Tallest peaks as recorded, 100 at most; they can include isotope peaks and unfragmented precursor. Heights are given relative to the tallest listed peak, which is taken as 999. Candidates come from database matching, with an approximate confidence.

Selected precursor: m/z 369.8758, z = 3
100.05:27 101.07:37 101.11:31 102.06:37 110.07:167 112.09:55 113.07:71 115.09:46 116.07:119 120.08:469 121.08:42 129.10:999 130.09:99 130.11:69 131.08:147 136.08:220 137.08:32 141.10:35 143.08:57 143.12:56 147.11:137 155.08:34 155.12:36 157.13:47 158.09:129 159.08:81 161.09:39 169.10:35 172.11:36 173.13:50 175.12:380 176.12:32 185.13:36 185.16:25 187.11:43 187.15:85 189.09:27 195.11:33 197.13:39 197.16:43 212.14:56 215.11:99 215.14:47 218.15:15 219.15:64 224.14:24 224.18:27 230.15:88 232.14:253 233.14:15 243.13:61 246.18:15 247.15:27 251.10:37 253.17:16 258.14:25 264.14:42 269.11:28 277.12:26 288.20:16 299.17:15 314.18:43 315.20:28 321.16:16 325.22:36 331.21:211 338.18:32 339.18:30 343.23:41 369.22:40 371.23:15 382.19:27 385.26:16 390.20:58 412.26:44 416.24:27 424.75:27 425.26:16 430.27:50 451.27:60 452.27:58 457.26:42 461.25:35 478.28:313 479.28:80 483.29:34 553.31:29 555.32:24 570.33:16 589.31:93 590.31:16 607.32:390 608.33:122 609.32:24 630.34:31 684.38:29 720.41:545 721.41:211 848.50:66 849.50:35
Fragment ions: 101.11 is immonium K, 102.06 is immonium E, 112.09 is immonium R-NH3, 120.08 is immonium F, 121.08 is immonium F isotope, 131.08 is a2, 158.09 is y1-NH3, 159.08 is b2, 161.09 is internal ST-CO, 175.12 is y1, 176.12 is y1 isotope, 189.09 is internal ST, 212.14 is internal TK-H2O, 215.11 is y2-NH3, 215.14 is internal LE-CO, 219.15 is internal FV-CO, 230.15 is internal TK, 232.14 is y2, 233.14 is y2 isotope, 243.13 is internal LE, 247.15 is internal FV, 277.12 is internal EF, 314.18 is y3-NH3, 325.22 is internal TKL-H2O, 331.21 is y3, 343.23 is internal TKL, 390.20 is internal LEF, 416.24 is y7-NH3++, 424.75 is y7++, 425.26 is y7++ isotope, 430.27 is internal STKL, 461.25 is y4-NH3, 478.28 is y4, 479.28 is y4 isotope, 483.29 is b5-H2O, 589.31 is y5-H2O, 590.31 is y5-H2O isotope, 607.32 is y5, 608.33 is y5 isotope, 609.32 is y5 2nd isotope, 630.34 is b6, 720.41 is y6, 721.41 is y6 isotope, 848.50 is y7
Best hit: ASTKLEFVGR
Reliability: 99%
PTMs: none | Formula: C49H82N14O15 | Precursor error: -2.6 ppm | Explained intensity: 57% | Bonds covered: 8 of 9 | From protein: 6-phosphogluconate dehydrogenase, decarboxylating (ppm-2, Q7SFZ4) | Position in protein: 301-310 | Taxon: Neurospora crassa | Observed mass: 1106.606 Da | Stretches of unproven order: A1-S2

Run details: Biological source: Neurospora crassa. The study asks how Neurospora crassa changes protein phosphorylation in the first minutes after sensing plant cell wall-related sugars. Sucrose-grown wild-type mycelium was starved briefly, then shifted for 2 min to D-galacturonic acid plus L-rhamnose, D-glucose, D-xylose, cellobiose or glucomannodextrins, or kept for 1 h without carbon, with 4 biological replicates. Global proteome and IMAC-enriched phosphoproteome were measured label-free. The digestion used trypsin. Spectra were acquired on Q Exactive.